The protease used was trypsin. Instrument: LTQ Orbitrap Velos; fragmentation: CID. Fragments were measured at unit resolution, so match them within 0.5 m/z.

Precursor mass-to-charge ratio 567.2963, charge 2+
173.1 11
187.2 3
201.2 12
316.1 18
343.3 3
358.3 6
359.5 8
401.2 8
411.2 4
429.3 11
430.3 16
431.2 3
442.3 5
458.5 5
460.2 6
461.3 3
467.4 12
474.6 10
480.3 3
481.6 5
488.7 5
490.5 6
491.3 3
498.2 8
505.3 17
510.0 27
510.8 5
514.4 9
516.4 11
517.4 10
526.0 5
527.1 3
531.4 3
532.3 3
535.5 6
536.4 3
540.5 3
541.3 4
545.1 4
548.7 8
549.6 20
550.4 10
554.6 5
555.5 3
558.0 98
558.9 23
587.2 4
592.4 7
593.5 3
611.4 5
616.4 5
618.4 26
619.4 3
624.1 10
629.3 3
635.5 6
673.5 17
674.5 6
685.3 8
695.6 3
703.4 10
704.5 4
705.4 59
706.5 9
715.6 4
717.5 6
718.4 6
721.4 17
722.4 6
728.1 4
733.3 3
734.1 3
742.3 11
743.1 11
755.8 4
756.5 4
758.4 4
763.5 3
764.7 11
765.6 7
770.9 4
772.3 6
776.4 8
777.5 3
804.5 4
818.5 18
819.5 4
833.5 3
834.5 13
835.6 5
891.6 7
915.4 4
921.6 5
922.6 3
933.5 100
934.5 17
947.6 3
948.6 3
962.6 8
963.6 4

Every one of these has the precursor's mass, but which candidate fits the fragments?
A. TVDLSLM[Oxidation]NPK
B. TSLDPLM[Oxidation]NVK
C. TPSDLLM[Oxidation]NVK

A, i.e. TVDLSLM[Oxidation]NPK.

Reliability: 0.99
Identified fragments: 173.1 a_2, 201.2 b_2, 316.1 b_3, 358.3 y_3, 401.2 a_4, 411.2 b_4-H2O, 429.3 b_4, 467.4 y_8(2+), 505.3 y_4, 516.4 b_5, 558.0 precursor-H2O(2+), 611.4 b_6-H2O, 618.4 y_5, 619.4 y_5 13C, 629.3 b_6, 705.4 y_6, 706.5 y_6 13C, 758.4 b_7-H2O, 776.4 b_7, 777.5 b_7 13C, 818.5 y_7, 819.5 y_7 13C, 933.5 y_8, 934.5 y_8 13C